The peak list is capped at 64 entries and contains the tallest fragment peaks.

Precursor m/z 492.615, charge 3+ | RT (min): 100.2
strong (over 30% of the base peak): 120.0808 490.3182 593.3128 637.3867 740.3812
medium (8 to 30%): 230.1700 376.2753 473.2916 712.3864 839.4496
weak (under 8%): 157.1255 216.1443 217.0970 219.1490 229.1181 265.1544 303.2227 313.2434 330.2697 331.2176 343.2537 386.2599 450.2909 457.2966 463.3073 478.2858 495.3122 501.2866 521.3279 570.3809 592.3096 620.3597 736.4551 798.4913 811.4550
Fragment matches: 120.0808 (imm. F); 230.1700 (tag ion); 303.2227 (a1); 331.2176 (b1); 376.2753 (y1); 450.2909 (a2); 473.2916 (y2-NH3); 478.2858 (b2); 490.3182 (y2); 593.3128 (b3); 620.3597 (y3-NH3); 637.3867 (y3); 712.3864 (a4); 736.4551 (y4); 740.3812 (b4); 811.4550 (a5); 839.4496 (b5)
Peptide matches:
* (tmt)-TFDFVFNK(tmt)	very high, 99%
Modifications: a TMT 6/10/11-plex tag on the N-terminus and a TMT 6/10/11-plex tag on K8 | Calculated monoisotopic mass: 1474.8226 Da | Matched intensity: 92% | Cleavages seen: 7 of 7 | Order not shown by the fragments: none

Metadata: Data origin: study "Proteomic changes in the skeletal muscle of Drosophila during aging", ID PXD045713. Source species: Drosophila melanogaster. Recorded for this sample: run type: fraction series; strain: w1118; material: thorax (skeletal muscle), male; mixed conditions: age 1 week and 8 weeks; fraction: 11. Enzyme used for proteolysis: trypsin. Instrument: Orbitrap Fusion, HCD.